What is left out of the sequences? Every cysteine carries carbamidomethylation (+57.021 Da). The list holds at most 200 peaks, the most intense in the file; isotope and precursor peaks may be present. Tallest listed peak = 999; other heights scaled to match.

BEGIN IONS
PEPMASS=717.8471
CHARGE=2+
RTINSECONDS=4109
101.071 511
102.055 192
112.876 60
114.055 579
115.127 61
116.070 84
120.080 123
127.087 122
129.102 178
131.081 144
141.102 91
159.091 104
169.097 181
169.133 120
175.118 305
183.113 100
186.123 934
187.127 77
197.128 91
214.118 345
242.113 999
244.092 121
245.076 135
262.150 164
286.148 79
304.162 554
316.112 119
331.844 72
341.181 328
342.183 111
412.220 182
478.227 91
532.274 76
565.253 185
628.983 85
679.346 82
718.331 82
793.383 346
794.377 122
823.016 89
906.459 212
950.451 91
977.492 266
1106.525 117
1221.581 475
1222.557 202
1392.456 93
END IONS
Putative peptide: NVDEAINFIN[Deamidated]ER
Chance of being right: 99%
Lower-ranked matches: none in contention
PTMs: deamidation on N10
Calculated mass: 1433.6787 Da
Matched intensity: 44%
Bond coverage: 8 of 11
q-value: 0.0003
Species: Homo sapiens
Observed mass: 1433.680 Da
Order not shown by the fragments: N1-V2, D3-E4, I9-N10
Peak assignments: [(102.055, "immonium E"), (120.080, "immonium F"), (175.118, "y1"), (186.123, "a2"), (187.127, "a2 M+1"), (214.118, "b2"), (245.076, "internal DE"), (286.148, "y2-H2O"), (304.162, "y2"), (316.112, "internal DEA"), (532.274, "y4"), (679.346, "y5"), (793.383, "y6"), (906.459, "y7"), (977.492, "y8"), (1221.581, "y10")]

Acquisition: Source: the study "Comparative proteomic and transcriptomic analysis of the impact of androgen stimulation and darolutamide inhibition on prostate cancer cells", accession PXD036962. The sample was obtained from Homo sapiens. Conditions of this sample: strain: VCaP; material: prostate cancer cell line. Protease for the digest: trypsin. Note that the data were acquired on Q Exactive Plus with HCD fragmentation.